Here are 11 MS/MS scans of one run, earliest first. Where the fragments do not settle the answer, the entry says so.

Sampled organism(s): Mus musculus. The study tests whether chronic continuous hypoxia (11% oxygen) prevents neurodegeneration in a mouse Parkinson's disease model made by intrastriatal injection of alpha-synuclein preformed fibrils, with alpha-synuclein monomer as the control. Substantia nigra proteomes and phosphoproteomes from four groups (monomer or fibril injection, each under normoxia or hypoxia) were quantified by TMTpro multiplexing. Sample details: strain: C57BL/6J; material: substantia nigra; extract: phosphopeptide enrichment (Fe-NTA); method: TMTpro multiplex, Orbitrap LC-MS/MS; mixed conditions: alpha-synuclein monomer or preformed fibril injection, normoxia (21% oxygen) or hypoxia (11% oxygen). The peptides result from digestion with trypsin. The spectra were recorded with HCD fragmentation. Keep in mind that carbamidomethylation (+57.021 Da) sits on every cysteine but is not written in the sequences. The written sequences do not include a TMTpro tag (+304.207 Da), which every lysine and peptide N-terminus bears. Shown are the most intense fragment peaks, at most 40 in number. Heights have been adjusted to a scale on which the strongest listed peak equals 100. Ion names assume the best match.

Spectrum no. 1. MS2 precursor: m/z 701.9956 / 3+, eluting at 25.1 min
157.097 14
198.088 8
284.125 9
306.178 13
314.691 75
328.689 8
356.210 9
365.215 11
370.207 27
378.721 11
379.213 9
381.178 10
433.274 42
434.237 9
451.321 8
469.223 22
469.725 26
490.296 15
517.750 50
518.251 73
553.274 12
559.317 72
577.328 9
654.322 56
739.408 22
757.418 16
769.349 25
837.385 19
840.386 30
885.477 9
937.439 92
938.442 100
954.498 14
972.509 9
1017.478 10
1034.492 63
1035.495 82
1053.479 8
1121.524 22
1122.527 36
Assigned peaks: {"internal PAD": 284.125, "internal PPAD": 381.178, "b1": 433.274, "y9^2+": 469.223, "y9^2+ isotope": 469.725, "b2": 490.296, "y10^2+": 517.750, "y5": 553.274, "b3-H3PO4": 559.317, "y6": 654.322, "b5-H3PO4": 757.418, "y7": 769.349, "b5-H2O": 837.385, "y8": 840.386, "b6-H3PO4": 885.477, "y9": 937.439, "y9 isotope": 938.442, "b7-H3PO4": 972.509, "y10": 1034.492, "y11": 1121.524}
Putative peptide: QGS(ph)PTQSPPADTSFGSR [strong, 95%]
Modifications: phosphorylation on S3; Matched intensity: 61%; Bond coverage: 9 of 16; Species: Mus musculus

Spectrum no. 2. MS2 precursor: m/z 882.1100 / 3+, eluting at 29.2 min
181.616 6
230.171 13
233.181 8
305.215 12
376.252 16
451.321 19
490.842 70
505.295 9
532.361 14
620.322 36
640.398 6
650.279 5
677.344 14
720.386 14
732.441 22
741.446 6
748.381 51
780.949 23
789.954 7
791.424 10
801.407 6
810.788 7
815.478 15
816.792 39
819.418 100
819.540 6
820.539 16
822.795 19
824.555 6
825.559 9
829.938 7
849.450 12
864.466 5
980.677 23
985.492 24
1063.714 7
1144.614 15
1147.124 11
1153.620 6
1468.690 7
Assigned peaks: {"tag ion": 305.215, "b1": 376.252, "y1": 451.321, "y3^2+": 490.842, "b2": 505.295, "y4-H3PO4^2+": 532.361, "b3": 620.322, "y6-H3PO4^2+": 640.398, "b4": 677.344, "a5": 720.386, "y8-H3PO4^2+": 732.441, "b5": 748.381, "a6": 791.424, "b6-H2O": 801.407, "b6": 819.418, "precursor-H3PO4^3+": 849.450, "y10-H3PO4^2+": 864.466, "y3": 980.677, "b8-H3PO4": 985.492, "y4-H3PO4": 1063.714}
Putative peptide: AEDGAAPS(ph)PSSET(ph)PKK [very strong, 98%]
Modifications: phosphorylation on S8 and phosphorylation on T13; Matched intensity: 67%; Bond coverage: 8 of 15; Species: Mus musculus

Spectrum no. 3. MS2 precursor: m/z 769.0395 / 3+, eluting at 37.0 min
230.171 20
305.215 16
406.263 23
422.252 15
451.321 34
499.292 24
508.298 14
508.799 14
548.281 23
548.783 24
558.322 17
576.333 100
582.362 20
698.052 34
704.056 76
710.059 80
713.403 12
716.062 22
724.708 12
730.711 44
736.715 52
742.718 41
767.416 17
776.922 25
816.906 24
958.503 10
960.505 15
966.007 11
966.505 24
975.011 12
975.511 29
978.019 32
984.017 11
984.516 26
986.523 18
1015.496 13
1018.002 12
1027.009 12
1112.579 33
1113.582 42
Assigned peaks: {"tag ion": 305.215, "b1": 406.263, "y1": 451.321, "b7-H3PO4^2+": 548.281, "b7-H3PO4^2+ isotope": 548.783, "b3-H3PO4": 576.333, "y2": 582.362, "y3": 713.403, "y12-H3PO4^2+": 767.416, "y6": 958.503, "y8": 1112.579, "y8 isotope": 1113.582}
Putative peptide: TST(ph)PVRS(ph)PGGSTMMK [moderate, 75%]; TS(ph)TPVRS(ph)PGGSTMMK [very weak, 20%]
Species: Mus musculus

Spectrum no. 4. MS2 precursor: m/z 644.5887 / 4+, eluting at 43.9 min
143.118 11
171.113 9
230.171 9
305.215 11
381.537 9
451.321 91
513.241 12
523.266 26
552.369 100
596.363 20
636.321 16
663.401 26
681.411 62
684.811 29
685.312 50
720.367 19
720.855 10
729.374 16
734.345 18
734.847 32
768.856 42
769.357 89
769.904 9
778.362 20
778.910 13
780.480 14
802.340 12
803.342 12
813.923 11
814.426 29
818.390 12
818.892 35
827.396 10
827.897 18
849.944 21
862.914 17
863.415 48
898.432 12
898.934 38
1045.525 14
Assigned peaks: {"internal VA-CO": 143.118, "internal VA": 171.113, "tag ion": 305.215, "y1": 451.321, "b7-H3PO4^2+": 523.266, "y2": 552.369, "b3": 636.321, "y3-H2O": 663.401, "y3": 681.411, "b9^2+": 684.811, "b10^2+": 734.345, "b10^2+ isotope": 734.847, "b11-H2O^2+": 768.856, "y4": 780.480, "b13-H3PO4^2+": 813.923, "b12-H2O^2+": 818.390, "b12^2+": 827.396, "b12^2+ isotope": 827.897, "b13^2+": 862.914, "b14^2+": 898.432, "b7-H3PO4": 1045.525}
Putative peptide: SEDRPSS(ph)PQVSVAAVETK [moderate, 75%]; SEDRPS(ph)SPQVSVAAVETK [very weak, 20%]

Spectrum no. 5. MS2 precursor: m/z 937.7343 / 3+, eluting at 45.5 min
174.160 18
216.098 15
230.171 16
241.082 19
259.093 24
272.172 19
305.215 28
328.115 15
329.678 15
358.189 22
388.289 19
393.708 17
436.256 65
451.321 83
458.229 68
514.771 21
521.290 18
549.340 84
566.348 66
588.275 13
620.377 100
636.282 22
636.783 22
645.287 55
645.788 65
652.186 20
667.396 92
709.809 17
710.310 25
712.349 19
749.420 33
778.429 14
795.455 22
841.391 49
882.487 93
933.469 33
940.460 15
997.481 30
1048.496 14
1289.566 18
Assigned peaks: {"internal SQ": 216.098, "internal EE-H2O": 241.082, "internal EE": 259.093, "tag ion": 305.215, "b1": 436.256, "y1": 451.321, "b2": 549.340, "y2": 566.348, "b3": 620.377, "y3": 667.396, "y10-H3PO4^2+": 712.349, "b4": 749.420, "y4-NH3": 778.429, "y4": 795.455, "y5": 882.487, "b6-H3PO4": 933.469, "b7-H3PO4": 1048.496}
Putative peptide: MLAES(ph)DDSGDEES(ph)VSQTDK [moderate, 65%]; MLAES(ph)DDS(ph)GDEESVSQTDK [very weak, 35%]
Species: Mus musculus

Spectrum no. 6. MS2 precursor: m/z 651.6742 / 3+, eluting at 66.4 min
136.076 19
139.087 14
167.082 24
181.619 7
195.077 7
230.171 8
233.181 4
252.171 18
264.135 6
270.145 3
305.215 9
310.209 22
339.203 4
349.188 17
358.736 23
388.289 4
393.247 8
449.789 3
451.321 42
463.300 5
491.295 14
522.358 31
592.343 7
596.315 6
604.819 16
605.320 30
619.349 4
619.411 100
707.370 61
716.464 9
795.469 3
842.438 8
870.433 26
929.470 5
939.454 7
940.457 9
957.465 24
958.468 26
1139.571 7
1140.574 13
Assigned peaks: {"immonium Y": 136.076, "tag ion": 305.215, "y3^2+": 310.209, "y4^2+": 358.736, "y5-H3PO4^2+": 393.247, "y6-H3PO4^2+": 449.789, "y1": 451.321, "a1": 463.300, "b1": 491.295, "y2": 522.358, "b2": 592.343, "y3": 619.411, "b3": 707.370, "y4": 716.464, "a4": 842.438, "b4": 870.433, "a5": 929.470, "b5-H2O": 939.454, "b5": 957.465, "b5 isotope": 958.468, "b7-H3PO4": 1139.571}
Putative peptide: WTDYSLS(ph)PPAK [very strong, 99%]
Modifications: phosphorylation on S7; Matched intensity: 70%; Bond coverage: 9 of 10; Species: Mus musculus

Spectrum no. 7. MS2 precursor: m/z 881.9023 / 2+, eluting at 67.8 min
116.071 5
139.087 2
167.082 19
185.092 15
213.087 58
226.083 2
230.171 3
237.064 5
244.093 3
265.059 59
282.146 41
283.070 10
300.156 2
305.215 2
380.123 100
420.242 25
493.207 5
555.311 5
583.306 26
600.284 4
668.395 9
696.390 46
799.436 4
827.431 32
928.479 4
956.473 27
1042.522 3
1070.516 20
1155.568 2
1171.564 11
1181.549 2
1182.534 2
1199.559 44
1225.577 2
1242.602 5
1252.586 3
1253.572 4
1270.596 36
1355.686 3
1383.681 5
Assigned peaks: {"y1": 116.071, "y2-H3PO4": 185.092, "internal EN-H2O": 226.083, "internal EN": 244.093, "y2-H2O": 265.059, "y3-H3PO4": 282.146, "y2": 283.070, "tag ion": 305.215, "y3": 380.123, "b1": 420.242, "y4": 493.207, "a2": 555.311, "b2": 583.306, "a3": 668.395, "b3": 696.390, "a4": 799.436, "b4": 827.431, "a5": 928.479, "b5": 956.473, "a6": 1042.522, "b6": 1070.516, "a7": 1171.564, "b7-H2O": 1181.549, "b7-NH3": 1182.534, "b7": 1199.559, "a8": 1242.602, "b8-H2O": 1252.586, "b8-NH3": 1253.572, "b8": 1270.596, "a9": 1355.686, "b9": 1383.681}
Putative peptide: DYLMENEALPS(ph)P [very strong, 99%]
Modifications: phosphorylation on S11; Matched intensity: 85%; Bond coverage: 11 of 11; Species: Mus musculus

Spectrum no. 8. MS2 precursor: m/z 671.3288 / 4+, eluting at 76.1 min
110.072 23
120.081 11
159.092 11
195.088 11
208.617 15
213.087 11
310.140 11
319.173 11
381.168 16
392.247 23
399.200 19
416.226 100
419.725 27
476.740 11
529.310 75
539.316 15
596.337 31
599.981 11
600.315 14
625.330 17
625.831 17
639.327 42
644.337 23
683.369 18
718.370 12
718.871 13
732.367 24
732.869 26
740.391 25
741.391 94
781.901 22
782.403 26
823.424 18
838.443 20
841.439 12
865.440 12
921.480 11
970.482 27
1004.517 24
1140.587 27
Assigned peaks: {"immonium H": 110.072, "immonium F": 120.081, "immonium W": 159.092, "internal GH": 195.088, "y4^2+": 208.617, "internal PD": 213.087, "internal PPD": 310.140, "y3": 319.173, "internal GHW": 381.168, "b1": 392.247, "y4-NH3": 399.200, "y4": 416.226, "y8^2+": 419.725, "y5": 529.310, "b2": 539.316, "b3": 596.337, "b10^2+": 639.327, "y6": 644.337, "b4": 683.369, "b11^2+": 732.367, "b11^2+ isotope": 732.869, "b5": 740.391, "y7": 741.391, "b12^2+": 781.901, "b12^2+ isotope": 782.403, "b6-H2O": 823.424, "y8": 838.443, "b6": 841.439, "y9-H3PO4": 921.480, "b7": 970.482, "b9": 1140.587}
Putative peptide: SFGSGTELGHWVTT(ph)PPDIPGSR [very strong, 98%]
Modifications: phosphorylation on T14; Matched intensity: 86%; Bond coverage: 17 of 21; Species: Mus musculus

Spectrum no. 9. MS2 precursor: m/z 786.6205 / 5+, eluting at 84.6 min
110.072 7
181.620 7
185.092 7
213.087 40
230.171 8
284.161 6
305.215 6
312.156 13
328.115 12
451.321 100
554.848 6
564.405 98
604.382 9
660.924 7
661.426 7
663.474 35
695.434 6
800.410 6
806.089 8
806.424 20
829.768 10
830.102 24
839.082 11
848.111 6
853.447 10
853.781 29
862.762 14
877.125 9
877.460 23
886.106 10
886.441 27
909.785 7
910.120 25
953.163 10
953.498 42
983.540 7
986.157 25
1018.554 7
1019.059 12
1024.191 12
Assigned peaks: {"immonium H": 110.072, "internal DP-CO": 185.092, "internal DP": 213.087, "tag ion": 305.215, "internal PDV": 312.156, "internal DPD": 328.115, "y1": 451.321, "b4^2+": 554.848, "y2": 564.405, "b5^2+": 604.382, "b6^2+": 660.924, "b6^2+ isotope": 661.426, "y3": 663.474, "b7-H3PO4^2+": 695.434, "b15^3+": 800.410, "b18^3+": 886.106, "b18^3+ isotope": 886.441, "b19^3+": 909.785, "b13-H3PO4^2+": 1018.554, "b13-H3PO4^2+ isotope": 1019.059}
Putative peptide: IKEEVLS(ph)ESETEAHQDAAALDPDVVIK [moderate, 70%]; IKEEVLSES(ph)ETEAHQDAAALDPDVVIK [very weak, 10%]
Species: Mus musculus

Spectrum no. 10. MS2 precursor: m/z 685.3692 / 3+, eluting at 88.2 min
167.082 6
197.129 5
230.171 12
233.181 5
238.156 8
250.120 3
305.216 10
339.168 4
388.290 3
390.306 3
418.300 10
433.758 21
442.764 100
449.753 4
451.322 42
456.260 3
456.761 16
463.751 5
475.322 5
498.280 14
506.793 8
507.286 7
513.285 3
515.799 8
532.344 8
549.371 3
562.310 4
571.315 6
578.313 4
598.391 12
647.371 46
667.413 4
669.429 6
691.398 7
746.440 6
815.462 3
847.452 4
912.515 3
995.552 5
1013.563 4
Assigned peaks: {"tag ion": 305.216, "y1": 451.322, "b3": 578.313, "y2": 598.391, "y3": 669.429, "b4": 691.398, "b6-H3PO4": 847.452}
Putative peptide: DASLSS(ph)PVMLAFK [moderate, 75%]; DASLS(ph)SPVMLAFK [very weak, 20%]
Species: Mus musculus

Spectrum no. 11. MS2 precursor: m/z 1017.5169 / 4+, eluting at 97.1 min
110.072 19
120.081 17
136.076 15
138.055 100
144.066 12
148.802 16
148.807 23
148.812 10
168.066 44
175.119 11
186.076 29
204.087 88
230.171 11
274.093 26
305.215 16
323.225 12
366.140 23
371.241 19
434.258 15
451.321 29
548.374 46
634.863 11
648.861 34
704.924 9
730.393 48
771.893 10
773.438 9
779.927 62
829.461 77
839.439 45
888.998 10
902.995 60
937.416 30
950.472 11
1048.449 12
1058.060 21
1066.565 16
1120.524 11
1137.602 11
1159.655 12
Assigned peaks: {"immonium H": 110.072, "immonium F": 120.081, "immonium Y": 136.076, "y1": 175.119, "tag ion": 305.215, "y3": 371.241, "b1": 434.258, "b9^2+": 648.861, "b10^2+": 730.393, "b4": 773.438, "b11^2+": 779.927, "b12^2+": 829.461, "y8-H3PO4": 839.439, "b13^2+": 902.995, "y8": 937.416, "y9-NH3": 1048.449, "b17-H2O^2+": 1058.060, "y10-H3PO4": 1066.565, "y11-H3PO4": 1137.602, "b8": 1159.655}
Putative peptide: EPLELTTAHYVVFPSGSLEETVQAVQPSSQS(ph)PVR [moderate, 65%]; EPLELTTAHYVVFPSGSLEETVQAVQPSS(ph)QSPVR [very weak, 15%]; EPLELTTAHYVVFPSGSLEETVQAVQPS(ph)SQSPVR [very weak, 10%]
Species: Mus musculus